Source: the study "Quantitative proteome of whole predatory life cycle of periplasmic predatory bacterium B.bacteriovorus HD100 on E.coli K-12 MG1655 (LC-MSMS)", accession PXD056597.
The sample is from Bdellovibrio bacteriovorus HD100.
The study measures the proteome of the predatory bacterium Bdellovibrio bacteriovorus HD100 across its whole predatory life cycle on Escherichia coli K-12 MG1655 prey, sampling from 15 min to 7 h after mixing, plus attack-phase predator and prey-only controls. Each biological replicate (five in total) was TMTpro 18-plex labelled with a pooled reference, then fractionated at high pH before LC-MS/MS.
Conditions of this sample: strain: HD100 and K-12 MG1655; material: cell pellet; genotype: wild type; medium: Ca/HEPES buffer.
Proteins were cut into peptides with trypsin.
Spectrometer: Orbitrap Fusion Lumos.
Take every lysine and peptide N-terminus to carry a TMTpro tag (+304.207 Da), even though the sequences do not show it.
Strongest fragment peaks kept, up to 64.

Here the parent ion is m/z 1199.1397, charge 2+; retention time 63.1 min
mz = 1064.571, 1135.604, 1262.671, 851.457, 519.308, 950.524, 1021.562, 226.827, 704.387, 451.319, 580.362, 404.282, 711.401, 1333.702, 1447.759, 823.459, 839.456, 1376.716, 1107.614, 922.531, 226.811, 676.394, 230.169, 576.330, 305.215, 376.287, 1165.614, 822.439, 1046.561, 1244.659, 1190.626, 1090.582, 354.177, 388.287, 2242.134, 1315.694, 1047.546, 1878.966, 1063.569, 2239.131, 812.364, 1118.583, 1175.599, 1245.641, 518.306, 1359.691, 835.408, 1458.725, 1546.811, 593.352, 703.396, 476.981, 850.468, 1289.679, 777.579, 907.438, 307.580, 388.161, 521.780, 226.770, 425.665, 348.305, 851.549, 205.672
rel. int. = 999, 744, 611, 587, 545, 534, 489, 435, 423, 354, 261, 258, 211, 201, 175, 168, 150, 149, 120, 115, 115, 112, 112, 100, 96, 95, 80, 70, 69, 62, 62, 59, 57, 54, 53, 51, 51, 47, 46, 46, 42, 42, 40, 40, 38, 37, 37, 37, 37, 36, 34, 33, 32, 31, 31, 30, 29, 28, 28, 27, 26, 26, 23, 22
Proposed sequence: VDGQFVANPTPQQMEK - 99%
PTMs: only the fixed ones | Formula: C93[13C]14H171N23[15N]4O32S | Monoisotopic mass: 2396.2655 Da | Mass error: -0.3 ppm | Explained intensity: 84% | Taxon: Bdellovibrio bacteriovorus | Measured neutral mass: 2396.265 Da | Residues whose order the peaks leave open: P11-Q12
Annotation: 305.215 [cleaved tag] | 354.177 [PQQ internal] | 376.287 [a1] | 388.161 [QQM internal] | 404.282 [b1] | 451.319 [y1] | 519.308 [b2] | 576.330 [b3] | 580.362 [y2] | 676.394 [a4] | 704.387 [b4] | 711.401 [y3] | 822.439 [y4-NH3] | 823.459 [a5] | 839.456 [y4] | 851.457 [b5] | 922.531 [a6] | 950.524 [b6] | 1021.562 [b7] | 1046.561 [y6-H2O] | 1047.546 [y6-NH3] | 1064.571 [y6] | 1107.614 [a8] | 1118.583 [b8-NH3] | 1135.604 [b8] | 1165.614 [y7] | 1190.626 [precursor-NH3 2+] | 1244.659 [y8-H2O] | 1245.641 [y8-NH3] | 1262.671 [y8] | 1315.694 [b10-H2O] | 1333.702 [b10] | 1359.691 [y9-NH3] | 1376.716 [y9] | 1447.759 [y10] | 1546.811 [y11] | 1878.966 [y14]